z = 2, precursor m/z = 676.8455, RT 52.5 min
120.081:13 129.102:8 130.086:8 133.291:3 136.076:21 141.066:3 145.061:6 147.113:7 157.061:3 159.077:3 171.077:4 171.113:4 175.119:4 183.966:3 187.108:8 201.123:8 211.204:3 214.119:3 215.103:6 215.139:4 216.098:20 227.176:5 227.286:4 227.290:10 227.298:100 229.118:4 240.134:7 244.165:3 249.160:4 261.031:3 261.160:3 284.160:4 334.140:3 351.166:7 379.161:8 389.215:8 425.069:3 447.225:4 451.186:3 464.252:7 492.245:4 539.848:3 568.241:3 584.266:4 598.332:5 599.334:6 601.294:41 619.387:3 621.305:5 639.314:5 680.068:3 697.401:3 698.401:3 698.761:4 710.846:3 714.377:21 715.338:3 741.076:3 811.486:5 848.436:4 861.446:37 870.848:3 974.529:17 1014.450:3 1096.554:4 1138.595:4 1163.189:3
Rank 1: SGAYLFLPDGNAK
Estimated probability: 0.99
Close rivals: -
Formula: C62H93N15O19; Monoisotopic mass: 1351.6772 Da; Error: -0.6 ppm; Explained intensity: 48%; Bond coverage: 8 of 12; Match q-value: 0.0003; Protein: Alpha-mannosidase 2 (MAN2A1, Q16706); Species: Homo sapiens; Order taken from the database: S1-G2, P8-D9, G10-A12
Fragment ions: 147.113 y1+; 389.215 y4+; 601.294 y6+; 714.377 y7+; 861.446 y8+; 974.529 y9+; 145.061 b2+; 216.098 b3+; 379.161 b4+; 492.245 b5+; 639.314 b6+; 129.102 y1-H2O+; 130.086 y1-NH3+; 201.123 y2-NH3+; 584.266 y6-NH3+; 621.305 b6-H2O+; 351.166 a4+; 464.252 a5+; 261.160 int LF; 120.081 imm. F; 136.076 imm. Y

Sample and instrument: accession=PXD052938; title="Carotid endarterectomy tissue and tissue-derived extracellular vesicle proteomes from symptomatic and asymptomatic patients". Material from Homo sapiens was analysed. Digestion protease: trypsin. Instrument = Orbitrap Exploris 480; fragmentation = HCD.